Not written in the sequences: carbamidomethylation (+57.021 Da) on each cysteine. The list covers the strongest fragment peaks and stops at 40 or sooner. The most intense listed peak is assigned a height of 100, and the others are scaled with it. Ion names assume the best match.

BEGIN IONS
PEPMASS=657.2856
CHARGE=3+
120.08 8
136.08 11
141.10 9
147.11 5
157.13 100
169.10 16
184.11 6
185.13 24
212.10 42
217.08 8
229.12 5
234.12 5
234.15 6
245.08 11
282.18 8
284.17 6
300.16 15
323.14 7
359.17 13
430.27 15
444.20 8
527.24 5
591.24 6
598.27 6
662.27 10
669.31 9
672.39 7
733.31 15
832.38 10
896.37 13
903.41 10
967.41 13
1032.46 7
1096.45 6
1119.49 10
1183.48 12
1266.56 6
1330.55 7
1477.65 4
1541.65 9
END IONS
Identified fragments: y1 +K 147.11, y2 +H 284.17, y3 +C 444.20, y4 +M[Oxidation] 591.24, y5 +A 662.27, y6 +A 733.31, y7 +Y 896.37, y8 +A 967.41, y9 +E 1096.45, y10 +S 1183.48, y11 +F 1330.55, y13 +PN 1541.65, b2 +AI 185.13, b3 +D 300.16, y4-CH4SO 527.24, y5-CH4SO 598.27, y6-CH4SO 669.31, y7-CH4SO 832.38, y8-CH4SO 903.41, y9-CH4SO 1032.46, y10-CH4SO 1119.49, y11-CH4SO 1266.56, y13-CH4SO 1477.65, a2 157.13, int PN-CO 184.11, int PN 212.10, int SE 217.08, int ID 229.12, int DE 245.08, int PNF 359.17, immonium F 120.08, immonium Y 136.08
Candidate: AIDEPNFSEAYAAM[Oxidation]CHK
Estimated probability: 99%
Competing matches: -
Elemental formula: C84H124N22O29S2 | Calculated mass: 1968.8346 Da | Matched intensity: 85% | Cleavages seen: 14 of 16 | Order not fixed by the main ion series: A1-I2, P5-N6

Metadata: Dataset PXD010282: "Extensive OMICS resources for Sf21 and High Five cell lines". Organisms in this study: Spodoptera frugiperda and Trichoplusia ni. Sample details: strain: Sf21; material: cells; extract: tryptic peptides, high pH reversed-phase prefractionated; method: MaxQuant Andromeda peak list, HCD FTMS. Enzymatic digestion was performed using trypsin. The peak lists were processed by MaxQuant, which moves fragments of known charge to their 1+ m/z.